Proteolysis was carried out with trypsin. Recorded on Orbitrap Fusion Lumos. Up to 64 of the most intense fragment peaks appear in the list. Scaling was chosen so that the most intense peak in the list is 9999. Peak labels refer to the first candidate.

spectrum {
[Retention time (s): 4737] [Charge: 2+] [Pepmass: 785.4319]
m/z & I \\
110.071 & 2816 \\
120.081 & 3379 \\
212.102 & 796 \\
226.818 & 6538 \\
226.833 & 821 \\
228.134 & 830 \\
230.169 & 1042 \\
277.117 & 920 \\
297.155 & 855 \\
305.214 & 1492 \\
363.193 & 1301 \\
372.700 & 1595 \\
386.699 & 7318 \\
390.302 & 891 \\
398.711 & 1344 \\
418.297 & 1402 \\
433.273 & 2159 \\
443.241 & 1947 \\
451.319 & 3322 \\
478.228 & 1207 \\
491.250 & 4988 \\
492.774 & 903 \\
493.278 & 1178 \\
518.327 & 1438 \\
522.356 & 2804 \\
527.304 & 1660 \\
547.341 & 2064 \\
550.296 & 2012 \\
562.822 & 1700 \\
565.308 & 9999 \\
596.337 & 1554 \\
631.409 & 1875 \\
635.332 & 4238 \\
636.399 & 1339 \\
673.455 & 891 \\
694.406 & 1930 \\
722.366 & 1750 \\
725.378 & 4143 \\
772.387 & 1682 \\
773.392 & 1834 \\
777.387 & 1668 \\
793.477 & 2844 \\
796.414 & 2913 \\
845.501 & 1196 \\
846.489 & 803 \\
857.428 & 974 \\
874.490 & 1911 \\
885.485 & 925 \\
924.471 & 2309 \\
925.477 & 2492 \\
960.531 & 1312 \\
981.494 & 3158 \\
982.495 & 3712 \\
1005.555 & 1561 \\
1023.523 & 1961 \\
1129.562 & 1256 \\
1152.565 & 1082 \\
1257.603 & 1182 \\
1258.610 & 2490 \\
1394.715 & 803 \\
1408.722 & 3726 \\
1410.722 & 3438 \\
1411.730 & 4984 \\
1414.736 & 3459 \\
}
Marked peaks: y(5) (565.308); y(7) (777.387); y(9) (1023.523); y(10) (1152.565); b(1) (418.297); b(2) (547.341); b(3) (694.406); b(4) (793.477); b(6) (1005.555); a(1) (390.302); imm F (120.081); whole tag (305.214)
Matches:
#1 (tmtpro)-LEFVPDGGLYR [confident]
Modifications: a TMTpro tag on the N-terminus
Chemical formula: C67[13C]7H113N15[15N]2O20
Calculated monoisotopic mass: 1568.8523 Da
Precursor mass error: -2.0 ppm
Matched intensity: 21%
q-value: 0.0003